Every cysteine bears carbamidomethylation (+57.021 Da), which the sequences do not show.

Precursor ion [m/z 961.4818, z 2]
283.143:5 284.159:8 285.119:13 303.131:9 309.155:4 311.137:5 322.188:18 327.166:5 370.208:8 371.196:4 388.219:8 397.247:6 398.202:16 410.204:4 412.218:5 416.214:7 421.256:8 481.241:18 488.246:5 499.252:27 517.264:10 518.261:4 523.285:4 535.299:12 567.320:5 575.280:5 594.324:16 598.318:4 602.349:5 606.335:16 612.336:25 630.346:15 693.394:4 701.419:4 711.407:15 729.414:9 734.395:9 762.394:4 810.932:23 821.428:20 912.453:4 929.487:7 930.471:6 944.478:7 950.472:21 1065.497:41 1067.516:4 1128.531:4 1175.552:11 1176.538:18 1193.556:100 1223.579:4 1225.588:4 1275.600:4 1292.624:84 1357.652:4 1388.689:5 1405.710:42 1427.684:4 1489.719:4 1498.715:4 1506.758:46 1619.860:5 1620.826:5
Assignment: SGASLTLVQDESQANVFR 99%
Modifications: none
Elemental formula: C81H132N24O30
Calculated monoisotopic mass: 1920.9541 Da
Precursor mass error: -2.6 ppm
Explained intensity: 75%
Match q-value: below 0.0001
From protein: Protein translocase subunit SecD (secD, Q1D3B6)
Observed mass: 1920.949 Da
Residues whose order the peaks leave open: S1-S4, F17-R18
Explained peaks:
322.188 → y2
421.256 → y3
535.299 → y4
606.335 → y5
734.395 → y6
821.428 → y7
950.472 → y8
1065.497 → y9
1193.556 → y10
1292.624 → y11
1405.710 → y12
1506.758 → y13
303.131 → b4
416.214 → b5
517.264 → b6
630.346 → b7
729.414 → b8
1175.552 → y10-H2O
1176.538 → y10-NH3
1275.600 → y11-NH3
1388.689 → y12-NH3
1489.719 → y13-NH3
285.119 → b4-H2O
398.202 → b5-H2O
499.252 → b6-H2O
612.336 → b7-H2O
711.407 → b8-H2O
388.219 → a5
602.349 → a7
701.419 → a8

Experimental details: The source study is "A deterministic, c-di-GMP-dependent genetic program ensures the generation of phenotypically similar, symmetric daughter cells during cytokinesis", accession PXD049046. Sample species: Myxococcus xanthus. The study asks how the diguanylate cyclase DmxA is recruited to the cell division site in Myxococcus xanthus and how its cytokinesis-timed c-di-GMP burst yields phenotypically similar daughter cells. Proximity labelling with miniTurbo-tagged baits (DmxA, FtsK) versus an sfGFP-miniTurbo control was used in cephalexin-treated cells to find divisome partners. Sample conditions: material: cells; treatment: biotin 100 µM and cephalexin 35 µg/ml; time: 4 h; medium: 1% CTT liquid medium; extract: streptavidin enrichment of biotinylated proteins, on-bead tryptic digest. Enzyme used for proteolysis: trypsin. Recorded with HCD fragmentation (instrument: Orbitrap Exploris 480).